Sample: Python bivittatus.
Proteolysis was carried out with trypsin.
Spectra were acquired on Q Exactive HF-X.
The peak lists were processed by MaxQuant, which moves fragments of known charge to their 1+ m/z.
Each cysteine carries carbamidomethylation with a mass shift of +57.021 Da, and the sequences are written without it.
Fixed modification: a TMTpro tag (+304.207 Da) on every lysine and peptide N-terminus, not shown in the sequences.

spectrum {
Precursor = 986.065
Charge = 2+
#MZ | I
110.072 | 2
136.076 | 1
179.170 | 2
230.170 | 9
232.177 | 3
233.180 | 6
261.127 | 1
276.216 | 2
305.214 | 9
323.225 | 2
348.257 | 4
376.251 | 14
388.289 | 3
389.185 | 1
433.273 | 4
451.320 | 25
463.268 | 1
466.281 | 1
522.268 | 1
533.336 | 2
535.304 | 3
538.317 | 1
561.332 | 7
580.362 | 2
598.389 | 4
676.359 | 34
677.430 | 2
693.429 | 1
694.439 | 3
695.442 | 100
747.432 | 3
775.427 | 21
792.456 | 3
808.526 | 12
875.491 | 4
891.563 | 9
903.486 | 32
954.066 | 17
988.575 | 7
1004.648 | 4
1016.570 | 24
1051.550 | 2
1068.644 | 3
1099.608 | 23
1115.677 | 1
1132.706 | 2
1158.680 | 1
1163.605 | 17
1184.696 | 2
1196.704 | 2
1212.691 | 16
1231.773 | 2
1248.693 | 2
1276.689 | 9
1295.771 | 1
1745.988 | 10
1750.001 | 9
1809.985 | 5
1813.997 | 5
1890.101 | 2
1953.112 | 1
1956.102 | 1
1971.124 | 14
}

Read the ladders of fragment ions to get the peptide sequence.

The precursor ion at m/z 986.065 carries charge 2+, so its neutral mass is 1970.115 Da.

Take water plus a proton (19.018) as the start and read the y series from the C-terminus:
y1 451.320: +432.302 = K(+304.21)
y2 598.389: +147.069 = F
y3 695.442: +97.053 = P
y4 808.526: +113.084 = L/I
y6 1068.644: +260.118 = a gap consistent with L/I + M(+15.99), or P + Y
y7 1196.704: +128.060 = Q
y8 1295.771: +99.067 = V
Remainder from the last y ion to MH+: 675.35 = residues left unassigned

The b series goes from the N-terminus, and its starting value is a proton (1.007):
b1 376.251: +375.244 = A with the terminal +304.21
b2 433.273: +57.022 = G
b3 561.332: +128.059 = Q
b4 676.359: +115.027 = D
b5 775.427: +99.068 = V
b6 903.486: +128.059 = Q
b7 1016.570: +113.084 = L/I
b8 1163.605: +147.035 = M(+15.99)
b9 1276.689: +113.084 = L/I
Last b ion to MH+ minus water: 676.42 = residues left unassigned

Answer: the peptide is AGQDVQIM[Oxidation]IPFK, with calculated mass 1970.116 Da. These steps cannot tell L from I.

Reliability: secure
Peaks accounted for: {"int. IM[Oxidation]": 261.13, "cleaved tag": 305.21, "a1": 348.26, "b1": 376.25, "int. QIM[Oxidation]": 389.19, "b2": 433.27, "y1": 451.32, "a3": 533.34, "b3": 561.33, "y2": 598.39, "b4": 676.36, "y3-H2O": 677.43, "y3": 695.44, "a5": 747.43, "b5": 775.43, "y4": 808.53, "a6": 875.49, "y5-CH4SO": 891.56, "b6": 903.49, "parent-CH4SO²⁺": 954.07, "a7": 988.58, "y6-CH4SO": 1004.65, "b7": 1016.57, "y6": 1068.64, "b8-CH4SO": 1099.61, "y7-CH4SO": 1132.71, "b8": 1163.61, "y7": 1196.70, "b9-CH4SO": 1212.69, "y8-CH4SO": 1231.77, "a9": 1248.69, "b9": 1276.69, "y8": 1295.77, "parent": 1971.12}